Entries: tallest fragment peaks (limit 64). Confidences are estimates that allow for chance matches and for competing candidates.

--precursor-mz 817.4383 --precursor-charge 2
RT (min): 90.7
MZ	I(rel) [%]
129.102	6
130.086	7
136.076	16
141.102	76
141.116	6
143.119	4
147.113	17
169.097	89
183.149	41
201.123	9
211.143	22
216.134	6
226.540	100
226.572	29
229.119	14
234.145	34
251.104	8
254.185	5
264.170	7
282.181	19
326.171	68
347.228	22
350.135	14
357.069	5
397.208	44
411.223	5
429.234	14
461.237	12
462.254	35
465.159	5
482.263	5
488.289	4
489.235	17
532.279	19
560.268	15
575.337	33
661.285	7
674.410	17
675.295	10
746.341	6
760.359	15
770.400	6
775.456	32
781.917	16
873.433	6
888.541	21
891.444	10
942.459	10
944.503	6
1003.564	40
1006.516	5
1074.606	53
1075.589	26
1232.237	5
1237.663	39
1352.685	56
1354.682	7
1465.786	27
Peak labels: y1 (147.113), y2 (234.145), y3 (347.228), y4 (462.254), y5 (575.337), y6 (674.410), y7 (775.456), y8 (888.541), y9 (1003.564), y10 (1074.606), y11 (1237.663), y12 (1352.685), y13 (1465.786), y14²⁺ (781.917), b2 (169.097), b3 (282.181), b4 (397.208), b5 (560.268), b7 (746.341), y1-H2O (129.102), y1-NH3 (130.086), y2-H2O (216.134), b3-H2O (264.170), b9-H2O (942.459), a2 (141.102), a3 (254.185), a5 (532.279), internal-PL-CO (183.149), internal-TV (201.123), internal-PL (211.143), internal-LD (229.119), internal-PLD (326.171), internal-DYA (350.135), internal-DLTV (429.234), internal-DYAD (465.159), internal-PLDY (489.235), internal-PLDYAD (675.295), Y immonium (136.076)
ID: APLDYADLTVIDLSK
Certainty: 0.99
Modified residues: none
Precursor error: +0.6 ppm
Intensity explained: 78%
Backbone bonds with an ion: 14 of 14
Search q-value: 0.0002
Neutral mass: 1632.862 Da
Order not shown by the fragments: none

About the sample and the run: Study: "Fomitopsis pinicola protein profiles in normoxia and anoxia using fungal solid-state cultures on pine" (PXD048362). The sample was sourced from Fomitopsis pinicola. Proteolysis was carried out with trypsin. Acquisition was done on Orbitrap Exploris 480.